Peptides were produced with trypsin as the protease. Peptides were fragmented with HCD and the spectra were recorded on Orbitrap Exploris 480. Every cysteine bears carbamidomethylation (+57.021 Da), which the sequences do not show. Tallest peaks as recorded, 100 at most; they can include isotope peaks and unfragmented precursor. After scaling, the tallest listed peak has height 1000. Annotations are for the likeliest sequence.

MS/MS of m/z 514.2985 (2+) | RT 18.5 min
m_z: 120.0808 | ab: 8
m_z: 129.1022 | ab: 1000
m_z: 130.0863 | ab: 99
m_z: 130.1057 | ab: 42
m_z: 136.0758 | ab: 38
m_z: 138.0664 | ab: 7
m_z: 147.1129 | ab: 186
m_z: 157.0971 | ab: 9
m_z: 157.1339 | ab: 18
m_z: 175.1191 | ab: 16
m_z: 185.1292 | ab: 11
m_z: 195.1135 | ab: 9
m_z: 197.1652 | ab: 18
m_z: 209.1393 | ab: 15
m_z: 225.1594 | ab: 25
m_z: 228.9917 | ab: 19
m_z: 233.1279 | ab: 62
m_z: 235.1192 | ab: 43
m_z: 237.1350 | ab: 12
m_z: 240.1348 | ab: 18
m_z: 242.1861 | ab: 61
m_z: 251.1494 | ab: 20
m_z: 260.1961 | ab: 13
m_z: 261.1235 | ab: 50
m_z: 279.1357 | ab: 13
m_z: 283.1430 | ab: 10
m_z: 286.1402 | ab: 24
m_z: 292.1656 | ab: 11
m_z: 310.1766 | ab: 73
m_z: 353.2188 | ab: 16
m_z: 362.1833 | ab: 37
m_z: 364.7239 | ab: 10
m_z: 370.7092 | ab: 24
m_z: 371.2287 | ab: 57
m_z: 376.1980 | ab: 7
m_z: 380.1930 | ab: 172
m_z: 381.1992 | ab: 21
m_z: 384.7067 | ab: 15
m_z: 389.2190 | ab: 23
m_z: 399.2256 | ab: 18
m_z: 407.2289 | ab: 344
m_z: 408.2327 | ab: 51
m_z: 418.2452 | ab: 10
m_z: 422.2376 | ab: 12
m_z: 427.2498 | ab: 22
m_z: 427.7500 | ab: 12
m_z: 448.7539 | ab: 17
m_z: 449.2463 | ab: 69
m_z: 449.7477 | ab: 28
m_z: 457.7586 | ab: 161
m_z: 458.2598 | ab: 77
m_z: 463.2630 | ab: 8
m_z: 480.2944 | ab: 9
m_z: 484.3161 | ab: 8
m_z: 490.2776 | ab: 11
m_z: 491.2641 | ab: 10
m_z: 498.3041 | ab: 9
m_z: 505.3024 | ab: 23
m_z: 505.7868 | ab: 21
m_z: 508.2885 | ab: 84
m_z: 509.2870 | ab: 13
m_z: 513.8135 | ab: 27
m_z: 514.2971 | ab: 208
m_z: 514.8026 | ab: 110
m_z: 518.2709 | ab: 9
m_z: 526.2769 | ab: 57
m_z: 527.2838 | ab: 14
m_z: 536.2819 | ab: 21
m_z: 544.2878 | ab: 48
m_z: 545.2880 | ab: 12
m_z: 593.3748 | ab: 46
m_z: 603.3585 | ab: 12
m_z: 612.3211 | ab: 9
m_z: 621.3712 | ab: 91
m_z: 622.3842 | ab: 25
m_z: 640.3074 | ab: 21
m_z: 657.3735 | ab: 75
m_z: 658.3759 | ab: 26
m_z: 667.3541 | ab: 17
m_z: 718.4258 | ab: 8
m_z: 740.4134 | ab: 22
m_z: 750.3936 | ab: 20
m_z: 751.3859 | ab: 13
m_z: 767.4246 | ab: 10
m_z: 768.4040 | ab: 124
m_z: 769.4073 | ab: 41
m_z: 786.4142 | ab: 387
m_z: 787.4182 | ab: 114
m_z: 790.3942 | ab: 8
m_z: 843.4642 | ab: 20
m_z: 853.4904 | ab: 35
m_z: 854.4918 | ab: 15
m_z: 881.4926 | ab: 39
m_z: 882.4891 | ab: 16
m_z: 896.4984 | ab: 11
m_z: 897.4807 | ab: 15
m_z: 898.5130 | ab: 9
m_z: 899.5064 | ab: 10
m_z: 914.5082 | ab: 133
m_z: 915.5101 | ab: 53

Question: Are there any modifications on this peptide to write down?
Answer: No, none to report.

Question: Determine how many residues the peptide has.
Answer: 8 amino acid residues.

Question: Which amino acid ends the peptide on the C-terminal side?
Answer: Lysine, symbol K.

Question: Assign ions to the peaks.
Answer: 129.1022 y1-H2O+, 786.4142 y6+, 407.2289 y3+, 514.2971 precursor++, 147.1129 y1+, 380.1930 internal ELH, 457.7586 y7++, 914.5082 y7+, 768.4040 y6-H2O+, 787.4182 y6+ isotope, 514.8026 precursor++ isotope, 130.0863 y1-NH3+, 621.3712 b5+, 508.2885 internal KELH, 458.2598 y7++ isotope, 657.3735 y5+, 310.1766 y2+, 449.2463 y7-NH3++, 233.1279 internal PY-CO, 242.1861 b2+, 371.2287 b3+, 526.2769 y4-H2O+, 915.5101 y7+ isotope, 408.2327 y3+ isotope, 261.1235 internal PY, 544.2878 y4+, 593.3748 a5+, 235.1192 internal HP, 130.1057 y1-H2O+ isotope, 769.4073 y6-H2O+ isotope, 881.4926 b7+, 136.0758 imm Y, 362.1833 internal ELH-H2O, 853.4904 a7+, 449.7477 y7-NH3++ isotope, 658.3759 y5+ isotope, 225.1594 b2-NH3+, 389.2190 y3-H2O+, 381.1992 internal ELH isotope, 505.7868 precursor-NH3++, 251.1494 internal LH, 448.7539 y7-H2O++, 353.2188 b3-H2O+, 882.4891 b7+ isotope, 384.7067 y6-H2O++, 854.4918 a7+ isotope, 897.4807 y7-NH3+, 527.2838 y4-H2O+ isotope, 509.2870 internal KELH isotope, 545.2880 y4+ isotope, 603.3585 b5-H2O+, 896.4984 y7-H2O+, 292.1656 y2-H2O+, 718.4258 b6+, 484.3161 b4+

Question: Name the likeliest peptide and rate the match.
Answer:
  LKELHPYK, 99%

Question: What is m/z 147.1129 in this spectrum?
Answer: Peak at m/z 147.1129, assigned y1+: the last residue (K), charge 1+.